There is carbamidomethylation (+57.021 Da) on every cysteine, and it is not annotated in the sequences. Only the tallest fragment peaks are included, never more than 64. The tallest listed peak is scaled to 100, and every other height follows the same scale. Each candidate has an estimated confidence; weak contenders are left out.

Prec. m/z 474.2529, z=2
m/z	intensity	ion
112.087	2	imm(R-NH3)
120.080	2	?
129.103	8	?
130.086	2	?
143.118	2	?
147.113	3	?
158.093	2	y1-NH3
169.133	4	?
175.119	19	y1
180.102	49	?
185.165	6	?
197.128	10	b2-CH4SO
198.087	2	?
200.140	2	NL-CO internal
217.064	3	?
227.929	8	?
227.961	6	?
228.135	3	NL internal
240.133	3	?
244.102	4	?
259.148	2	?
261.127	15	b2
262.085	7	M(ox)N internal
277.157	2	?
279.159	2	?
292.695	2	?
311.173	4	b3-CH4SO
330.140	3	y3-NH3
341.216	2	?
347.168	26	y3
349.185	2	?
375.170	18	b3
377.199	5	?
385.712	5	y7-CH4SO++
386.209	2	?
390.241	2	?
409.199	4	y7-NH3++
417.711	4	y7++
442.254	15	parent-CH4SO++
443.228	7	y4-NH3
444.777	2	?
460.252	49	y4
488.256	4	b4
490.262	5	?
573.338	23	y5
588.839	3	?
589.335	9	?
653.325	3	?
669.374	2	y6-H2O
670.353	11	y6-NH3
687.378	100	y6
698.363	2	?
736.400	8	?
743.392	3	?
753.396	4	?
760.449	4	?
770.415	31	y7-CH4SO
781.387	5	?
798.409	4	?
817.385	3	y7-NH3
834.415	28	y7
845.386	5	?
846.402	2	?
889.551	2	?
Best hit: IM(ox)NLLGDR - 99%
Modifications: oxidation on M2; Chemical formula: C39H70N12O13S; Precursor mass error: +0.7 ppm; Explained intensity: 69%; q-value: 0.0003; Order taken from the database: G6-D7

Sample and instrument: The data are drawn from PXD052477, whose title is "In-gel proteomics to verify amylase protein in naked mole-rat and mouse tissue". Organisms in this study: Mus musculus and Heterocephalus glaber. The sample: extract: in-gel tryptic digest. The digest was prepared with trypsin. The instrument in this experiment was Orbitrap Exploris 480; ions were fragmented by HCD.